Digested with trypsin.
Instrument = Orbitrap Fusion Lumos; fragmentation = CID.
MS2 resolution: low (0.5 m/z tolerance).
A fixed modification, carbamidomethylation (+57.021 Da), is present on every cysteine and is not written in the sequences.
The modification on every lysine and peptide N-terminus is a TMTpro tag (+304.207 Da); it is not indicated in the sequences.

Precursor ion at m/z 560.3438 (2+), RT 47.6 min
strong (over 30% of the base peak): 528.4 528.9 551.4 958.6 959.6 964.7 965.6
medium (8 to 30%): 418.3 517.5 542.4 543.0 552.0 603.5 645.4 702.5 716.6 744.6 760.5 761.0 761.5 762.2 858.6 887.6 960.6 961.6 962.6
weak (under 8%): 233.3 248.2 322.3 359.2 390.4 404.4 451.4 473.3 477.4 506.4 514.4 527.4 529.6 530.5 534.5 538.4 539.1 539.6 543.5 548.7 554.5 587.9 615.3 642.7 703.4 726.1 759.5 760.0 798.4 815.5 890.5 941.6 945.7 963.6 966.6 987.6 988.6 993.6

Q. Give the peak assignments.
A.
y3-NH3: 359.2
a1: 390.4
b1: 418.3
b2: 517.5
precursor-H2O++: 551.4
y5: 603.5
b3: 645.4
y6: 702.5
y6 13C: 703.4
a4: 716.6
b4: 744.6
b5: 858.6
b6: 945.7

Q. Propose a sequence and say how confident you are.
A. LVQVNSR (0.99)

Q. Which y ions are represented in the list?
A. y5 and y6.

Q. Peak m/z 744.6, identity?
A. Ion b4 is the peak at m/z 744.6: the first 4 residues (LVQV), charge 1+.

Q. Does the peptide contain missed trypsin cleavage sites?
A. None were missed.